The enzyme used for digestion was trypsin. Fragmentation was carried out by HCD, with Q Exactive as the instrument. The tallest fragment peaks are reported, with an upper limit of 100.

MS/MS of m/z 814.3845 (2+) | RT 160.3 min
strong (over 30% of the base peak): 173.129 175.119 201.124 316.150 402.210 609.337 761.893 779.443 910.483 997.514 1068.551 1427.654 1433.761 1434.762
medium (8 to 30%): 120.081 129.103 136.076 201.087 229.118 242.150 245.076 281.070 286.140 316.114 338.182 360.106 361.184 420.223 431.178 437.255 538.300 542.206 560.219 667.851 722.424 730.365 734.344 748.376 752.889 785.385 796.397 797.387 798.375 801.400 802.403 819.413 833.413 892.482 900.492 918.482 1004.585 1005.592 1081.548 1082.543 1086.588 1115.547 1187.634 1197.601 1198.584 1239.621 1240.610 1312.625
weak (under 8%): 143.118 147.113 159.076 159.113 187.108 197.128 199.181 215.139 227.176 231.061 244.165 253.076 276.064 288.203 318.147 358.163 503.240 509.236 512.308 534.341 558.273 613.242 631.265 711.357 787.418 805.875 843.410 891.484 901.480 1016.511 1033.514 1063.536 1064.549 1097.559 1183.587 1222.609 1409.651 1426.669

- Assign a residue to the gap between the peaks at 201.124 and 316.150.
  The step is 115.026; aspartate (D) has residue mass 115.027 and matches it.

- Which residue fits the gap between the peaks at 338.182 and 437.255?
  Subtraction gives 99.073, which matches the residue mass of valine (V) (99.068).

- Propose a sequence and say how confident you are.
  SLDDEASMGLATVYR
Match probability: 0.99
Not ruled out: -

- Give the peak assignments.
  {"Y immonium": 136.076, "int(AS)": 159.076, "a2": 173.129, "y1": 175.119, "int(EA)": 201.087, "b2": 201.124, "int(LD)": 229.118, "int(DD)": 231.061, "int(GLA)": 242.150, "int(DE)": 245.076, "int(DEA)": 316.114, "b3": 316.150, "y2": 338.182, "int(DDE)": 360.106, "y3-NH3": 420.223, "b4": 431.178, "y3": 437.255, "y4": 538.300, "b5-H2O": 542.206, "b5": 560.219, "y5": 609.337, "b6-H2O": 613.242, "b6": 631.265, "y6": 722.424, "y7": 779.443, "precursor-NH3²⁺": 805.875, "y8-H2O": 892.482, "y8": 910.483, "y9": 997.514, "y10": 1068.551, "y11": 1197.601, "y12": 1312.625, "y13-H2O": 1409.651, "y13": 1427.654}